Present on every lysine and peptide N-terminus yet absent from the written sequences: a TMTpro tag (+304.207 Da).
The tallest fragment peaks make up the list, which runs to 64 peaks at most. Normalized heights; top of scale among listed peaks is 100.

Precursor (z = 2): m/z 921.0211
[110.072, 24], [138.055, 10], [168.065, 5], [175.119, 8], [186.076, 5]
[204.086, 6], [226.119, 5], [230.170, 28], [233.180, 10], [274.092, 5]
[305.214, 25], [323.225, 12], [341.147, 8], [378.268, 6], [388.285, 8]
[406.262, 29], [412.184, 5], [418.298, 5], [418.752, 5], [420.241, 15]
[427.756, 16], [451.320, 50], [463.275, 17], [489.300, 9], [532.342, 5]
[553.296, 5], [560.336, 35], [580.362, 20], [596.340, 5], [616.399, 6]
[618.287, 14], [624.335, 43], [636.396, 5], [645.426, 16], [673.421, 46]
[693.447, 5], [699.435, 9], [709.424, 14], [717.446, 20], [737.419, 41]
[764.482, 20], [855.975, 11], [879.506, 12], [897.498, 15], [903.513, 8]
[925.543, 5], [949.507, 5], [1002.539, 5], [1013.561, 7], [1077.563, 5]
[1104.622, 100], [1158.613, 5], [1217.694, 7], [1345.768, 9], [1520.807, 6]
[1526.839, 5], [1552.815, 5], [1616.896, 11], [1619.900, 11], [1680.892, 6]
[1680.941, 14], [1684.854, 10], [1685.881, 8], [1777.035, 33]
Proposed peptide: TM(+15.99)AIPQDALEK (0.99)
Modified residues: oxidation on M2; Chemical formula: C68[13C]14H139N15[15N]4O25S; Calculated mass: 1840.0261 Da; Explained intensity: 53%; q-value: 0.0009; Species: Mus musculus; Neutral mass: 1840.028 Da; Residues whose order the peaks leave open: P5-Q6
Fragment assignments: {"305.214": "cleaved tag", "341.147": "internal PQD", "378.268": "a1", "406.262": "b1", "412.184": "internal PQDA", "451.320": "y1", "489.300": "b2-CH4SO", "553.296": "b2", "560.336": "b3-CH4SO", "580.362": "y2", "596.340": "a3", "624.335": "b3", "673.421": "b4-CH4SO", "693.447": "y3", "709.424": "a4", "737.419": "b4", "764.482": "y4", "879.506": "y5", "1013.561": "b7-CH4SO", "1077.563": "b7", "1104.622": "y7"}

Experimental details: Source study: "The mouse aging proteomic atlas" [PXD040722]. Material from Mus musculus was analysed. Sample details: strain: C57BL/6J; genotype: wild type; mixed in run: ages 6, 15, 24 and 30 months. Digest: trypsin. Acquisition instrument: Orbitrap Fusion Lumos.